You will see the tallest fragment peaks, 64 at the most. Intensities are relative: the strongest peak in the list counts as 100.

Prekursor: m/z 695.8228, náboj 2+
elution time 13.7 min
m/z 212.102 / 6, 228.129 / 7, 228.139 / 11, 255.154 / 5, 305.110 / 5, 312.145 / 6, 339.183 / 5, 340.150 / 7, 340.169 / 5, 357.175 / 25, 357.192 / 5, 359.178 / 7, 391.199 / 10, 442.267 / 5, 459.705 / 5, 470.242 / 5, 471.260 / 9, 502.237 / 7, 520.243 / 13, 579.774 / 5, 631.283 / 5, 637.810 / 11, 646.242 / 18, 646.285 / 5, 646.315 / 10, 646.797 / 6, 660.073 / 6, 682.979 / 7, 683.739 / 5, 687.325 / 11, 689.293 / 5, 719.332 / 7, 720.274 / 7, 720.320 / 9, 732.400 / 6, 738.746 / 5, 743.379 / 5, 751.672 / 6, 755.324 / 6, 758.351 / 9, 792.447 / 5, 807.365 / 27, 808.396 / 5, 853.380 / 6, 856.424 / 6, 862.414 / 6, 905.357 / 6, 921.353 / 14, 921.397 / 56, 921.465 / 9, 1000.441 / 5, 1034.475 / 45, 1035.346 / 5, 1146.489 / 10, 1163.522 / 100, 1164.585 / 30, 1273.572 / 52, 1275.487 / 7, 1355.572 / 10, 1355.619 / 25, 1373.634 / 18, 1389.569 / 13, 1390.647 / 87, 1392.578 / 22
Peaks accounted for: b2 228.139 | b3-NH3 340.150 | b3 357.175 | y3 391.199 | y4-H2O 502.237 | y4 520.243 | y5-H2O 631.283 | y11²⁺ 646.285 | parent-NH3²⁺ 687.325 | y6 720.320 | y7 807.365 | y8 921.397 | b9 1000.441 | y9 1034.475 | y10-NH3 1146.489 | y10 1163.522 | y11-H2O 1273.572 | parent 1390.647
Sequence: VQEINSAEEFD[Dehydrated]K (favoured, 80%) / VQEINSAEE[Dehydrated]FDK (outside chance, 5%) / another sequence or form (outside chance, 15%)

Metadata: The proteins had been digested by trypsin. These are CID spectra acquired on autoflex.